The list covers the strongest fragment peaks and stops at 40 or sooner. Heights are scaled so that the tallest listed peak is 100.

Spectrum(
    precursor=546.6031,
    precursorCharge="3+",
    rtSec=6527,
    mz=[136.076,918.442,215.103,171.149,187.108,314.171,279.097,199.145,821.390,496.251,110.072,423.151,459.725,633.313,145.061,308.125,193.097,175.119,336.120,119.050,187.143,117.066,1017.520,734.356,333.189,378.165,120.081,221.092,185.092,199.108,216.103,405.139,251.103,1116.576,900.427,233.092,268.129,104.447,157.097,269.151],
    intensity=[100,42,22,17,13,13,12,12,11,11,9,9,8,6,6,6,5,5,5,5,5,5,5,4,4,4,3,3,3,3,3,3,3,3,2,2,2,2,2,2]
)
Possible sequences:
1. SGYDVVVPSTHYASR, 99%
Modifications: none | Formula: C72H108N20O24 | Calculated mass: 1636.7845 Da | Precursor error: +1.8 ppm | Explained intensity: 93% | Protein match: Putrescine-binding periplasmic protein (L490_3270, A0ABR4RJ87) | Location: 93-107
Annotated peaks:
mz,ion
110.072,H immonium
117.066,a2
136.076,Y immonium
145.061,b2
157.097,internal PS-28
171.149,internal VV-28
175.119,y1
185.092,internal PS
187.108,internal DV-28
193.097,internal GY-28
199.145,internal VV
215.103,internal DV
221.092,internal GY
251.103,internal YD-28
279.097,internal YD
308.125,b3
314.171,internal DVV
333.189,y3
336.120,internal GYD
378.165,internal YDV
405.139,b4-18
423.151,b4
459.725,y8^2
496.251,y4
633.313,y5
734.356,y6
821.390,y7
900.427,y8-18
918.442,y8
1017.520,y9
1116.576,y10

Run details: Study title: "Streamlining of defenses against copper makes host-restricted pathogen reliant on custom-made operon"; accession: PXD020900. The sample analysed here came from Bordetella bronchiseptica. Experimental condition: material: cells; medium: Stainer-Scholte medium. Proteolytic enzyme: trypsin. Acquired on Q Exactive.